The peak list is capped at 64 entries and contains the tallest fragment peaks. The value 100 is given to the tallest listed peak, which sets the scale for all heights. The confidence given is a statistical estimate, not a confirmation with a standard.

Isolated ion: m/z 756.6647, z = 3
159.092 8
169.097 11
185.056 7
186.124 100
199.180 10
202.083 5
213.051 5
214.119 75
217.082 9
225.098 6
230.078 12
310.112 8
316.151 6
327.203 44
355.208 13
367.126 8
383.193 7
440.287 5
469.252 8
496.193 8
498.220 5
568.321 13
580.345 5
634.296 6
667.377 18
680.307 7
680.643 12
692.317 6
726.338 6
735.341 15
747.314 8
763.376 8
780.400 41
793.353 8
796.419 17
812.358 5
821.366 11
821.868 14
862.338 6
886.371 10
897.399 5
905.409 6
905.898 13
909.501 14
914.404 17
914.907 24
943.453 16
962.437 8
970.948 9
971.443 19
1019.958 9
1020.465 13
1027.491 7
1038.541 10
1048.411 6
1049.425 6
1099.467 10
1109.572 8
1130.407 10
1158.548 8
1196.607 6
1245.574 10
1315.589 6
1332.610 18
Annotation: y(5) = 580.35 | y(6) = 667.38 | y(7) = 796.42 | y(8) = 909.50 | y(9) = 1038.54 | y(10) = 1109.57 | y(11) = 1196.61 | y(16)++ = 886.37 | y(18)++ = 971.44 | y(19)++ = 1019.96 | y(19)+++ = 680.31 | b(2) = 230.08 | y(18)-H2O++ = 962.44 | b(2)-NH3 = 213.05 | b(4)-NH3 = 367.13 | a(2) = 202.08 | y(19)+++ 13C = 680.64 | y(19)++ 13C = 1020.47
Match: DNPGLDDDDDSAELESGTFKK - secure
Modified residues: none; Backbone bonds with an ion: 10 of 20; Neutral mass: 2266.972 Da

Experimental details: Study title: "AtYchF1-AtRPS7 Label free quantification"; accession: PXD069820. The analysed material came from Arabidopsis thaliana. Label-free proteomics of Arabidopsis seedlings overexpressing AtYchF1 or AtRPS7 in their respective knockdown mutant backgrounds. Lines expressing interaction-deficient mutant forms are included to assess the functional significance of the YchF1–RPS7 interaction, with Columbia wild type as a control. Conditions of this sample: material: whole seedlings; time: 11 days old. Digestion was done with trypsin. Instrument = Orbitrap Fusion Lumos; fragmentation = HCD.